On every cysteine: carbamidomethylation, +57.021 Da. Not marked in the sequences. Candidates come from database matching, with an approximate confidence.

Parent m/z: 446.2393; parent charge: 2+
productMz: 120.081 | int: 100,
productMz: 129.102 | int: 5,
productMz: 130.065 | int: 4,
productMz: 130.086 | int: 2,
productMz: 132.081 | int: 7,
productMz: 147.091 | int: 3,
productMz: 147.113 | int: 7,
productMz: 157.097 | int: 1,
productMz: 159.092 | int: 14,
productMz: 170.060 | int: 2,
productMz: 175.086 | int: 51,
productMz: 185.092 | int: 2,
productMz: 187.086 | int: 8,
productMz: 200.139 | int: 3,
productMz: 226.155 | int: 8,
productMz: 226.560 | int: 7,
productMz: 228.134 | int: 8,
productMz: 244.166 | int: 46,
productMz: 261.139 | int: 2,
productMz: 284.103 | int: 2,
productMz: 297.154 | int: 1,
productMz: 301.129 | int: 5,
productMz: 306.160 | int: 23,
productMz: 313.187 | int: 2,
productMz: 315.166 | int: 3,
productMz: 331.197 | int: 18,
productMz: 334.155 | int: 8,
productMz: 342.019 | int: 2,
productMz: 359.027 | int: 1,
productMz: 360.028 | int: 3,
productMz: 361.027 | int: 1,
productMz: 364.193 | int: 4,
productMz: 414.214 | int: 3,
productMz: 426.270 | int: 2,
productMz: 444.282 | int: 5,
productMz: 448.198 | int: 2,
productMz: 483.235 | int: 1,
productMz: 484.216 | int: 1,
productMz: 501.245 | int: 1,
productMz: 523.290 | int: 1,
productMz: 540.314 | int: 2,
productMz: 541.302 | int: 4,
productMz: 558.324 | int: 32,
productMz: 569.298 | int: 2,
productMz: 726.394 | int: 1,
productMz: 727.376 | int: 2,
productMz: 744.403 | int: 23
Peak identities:
mz,ion
120.081,immonium F
129.102,y1-H2O
130.086,y1-NH3
147.113,y1
157.097,int. SP-CO
159.092,immonium W
185.092,int. SP
200.139,int. NL-CO
226.155,y2-H2O
228.134,int. NL
244.166,y2
297.154,int. NLS-H2O
301.129,int. WN
306.160,a2
313.187,y3-H2O
315.166,int. NLS
331.197,y3
334.155,b2
364.193,y6-NH3²⁺
414.214,int. WNL
426.270,y4-H2O
444.282,y4
448.198,b3
501.245,int. WNLS
540.314,y5-H2O
541.302,y5-NH3
558.324,y5
726.394,y6-H2O
727.376,y6-NH3
744.403,y6
Putative peptide: FWNLSPK
ID confidence: 0.99
Other contenders: none
Chemical formula: C44H62N10O10; Explained intensity: 77%; Backbone bonds with an ion: 6 of 6; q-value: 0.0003; Protein match: Peptide ABC transporter substrate-binding protein (CBS1_06675, A0ABX5QSF3); Residues: 486-492; Protein's organism: Fervidobacterium changbaicum; Measured neutral mass: 890.464 Da; Residues the ladder does not order: none

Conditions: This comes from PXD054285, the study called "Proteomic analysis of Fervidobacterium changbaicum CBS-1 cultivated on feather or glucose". The specimen is from Fervidobacterium changbaicum. Conditions of this sample: strain: CBS-1; genome: CP026721. Enzyme: trypsin. Acquisition was done on Orbitrap Exploris 480.